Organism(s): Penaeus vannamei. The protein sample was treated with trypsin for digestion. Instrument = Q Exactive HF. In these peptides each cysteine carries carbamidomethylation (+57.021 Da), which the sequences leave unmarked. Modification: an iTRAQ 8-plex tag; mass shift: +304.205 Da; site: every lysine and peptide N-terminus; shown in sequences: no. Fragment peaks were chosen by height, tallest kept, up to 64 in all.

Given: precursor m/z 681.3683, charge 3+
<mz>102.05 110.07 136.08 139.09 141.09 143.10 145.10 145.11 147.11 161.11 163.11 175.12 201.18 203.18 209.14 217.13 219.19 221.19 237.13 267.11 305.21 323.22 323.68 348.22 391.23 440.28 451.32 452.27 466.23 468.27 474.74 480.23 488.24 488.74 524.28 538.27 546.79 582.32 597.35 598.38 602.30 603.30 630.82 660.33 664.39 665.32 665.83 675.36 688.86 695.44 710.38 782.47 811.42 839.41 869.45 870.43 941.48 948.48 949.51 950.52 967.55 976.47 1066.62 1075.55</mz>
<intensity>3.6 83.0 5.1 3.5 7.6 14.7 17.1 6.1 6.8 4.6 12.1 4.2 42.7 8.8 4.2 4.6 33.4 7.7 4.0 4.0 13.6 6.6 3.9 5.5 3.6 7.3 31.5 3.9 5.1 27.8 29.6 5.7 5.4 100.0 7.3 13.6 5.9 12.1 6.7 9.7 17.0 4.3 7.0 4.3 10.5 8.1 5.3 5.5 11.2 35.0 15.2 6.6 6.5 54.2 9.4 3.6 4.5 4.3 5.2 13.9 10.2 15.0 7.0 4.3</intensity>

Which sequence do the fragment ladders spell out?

The precursor m/z of 681.3683 at charge 3+ translates to a neutral mass of 2041.083 Da.

y series, C-terminal residue first, counted from water plus a proton (19.018):
y1 451.32: +432.30 = K(+304.21)
y2 598.38: +147.06 = F
y3 695.44: +97.06 = P
y4 782.47: +87.03 = S
y6 967.55: +185.08 = tentatively A + N, or G + Q, order unknown
y7 1066.62: +99.07 = V
End of the y ladder to MH+: 975.47 = a gap of unknown composition

b series, read from the N-terminus, beginning at a proton (1.007):
b1 468.27: +467.26 = Y with the terminal +304.21
b2 582.32: +114.05 = N
b3 710.38: +128.06 = Q
b4 839.41: +129.03 = E
b5 976.47: +137.06 = H
b6 1075.55: +99.08 = V

Putting the steps together: YNQEHV{185.08}SPFK. This is not a full sequence.

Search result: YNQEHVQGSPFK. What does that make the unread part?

185.08: QG, 185.080 by calculation
Peptide mass: 2041.084 Da (calculated).

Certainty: 0.99
Fragment matches: {"451.32": "y1 +K", "598.38": "y2 +F", "695.44": "y3 +P", "348.22": "y3 2+", "782.47": "y4 +S", "967.55": "y6 +QG", "1066.62": "y7 +V", "468.27": "b1 +Y", "582.32": "b2 +N", "710.38": "b3 +Q", "839.41": "b4 +E", "976.47": "b5 +H", "488.74": "b5 2+", "1075.55": "b6 +V", "538.27": "b6 2+", "602.30": "b7 2+ +Q", "630.82": "b8 2+ +G", "950.52": "y6-NH3", "480.23": "b5-NH3 2+", "665.32": "b9-H2O 2+", "665.83": "b9-NH3 2+", "440.28": "a1", "811.42": "a4", "948.48": "a5", "675.36": "prec-H2O 3+", "209.14": "int HV-CO", "237.13": "int HV", "267.11": "int EH", "102.05": "Imm-E", "110.07": "Imm-H", "136.08": "Imm-Y"}